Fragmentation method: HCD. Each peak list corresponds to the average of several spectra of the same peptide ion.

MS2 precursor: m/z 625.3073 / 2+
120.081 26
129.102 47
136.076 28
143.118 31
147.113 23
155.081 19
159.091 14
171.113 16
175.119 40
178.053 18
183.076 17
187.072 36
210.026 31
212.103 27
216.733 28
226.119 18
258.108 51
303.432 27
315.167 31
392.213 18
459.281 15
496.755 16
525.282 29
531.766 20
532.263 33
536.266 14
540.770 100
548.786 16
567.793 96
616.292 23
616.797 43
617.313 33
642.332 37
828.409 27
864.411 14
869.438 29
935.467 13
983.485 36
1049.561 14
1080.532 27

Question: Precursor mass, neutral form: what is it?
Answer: First m/z − 1.00728, then × 2: 1248.600 Da.

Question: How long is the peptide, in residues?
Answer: It contains 10 residues.

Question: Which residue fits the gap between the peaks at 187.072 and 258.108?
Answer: Difference 71.036, in line with alanine (A) (residue mass 71.037).

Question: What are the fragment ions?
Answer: y1 +R 175.12, y3 +QR 459.28, y7^2+ 496.76, y9^2+ +AA 567.79, b2 +DA 187.07, b3 +A 258.11, y5-NH3 642.33, y6-NH3 828.41, prec-NH3^2+ 616.80, immonium F 120.08, immonium W 159.09

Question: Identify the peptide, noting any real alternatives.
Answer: DAAFWAEQRR (confidence 99%)

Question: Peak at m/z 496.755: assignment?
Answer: The peak at m/z 496.755 is y7^2+: the last 7 residues (FWAEQRR), charge 2+.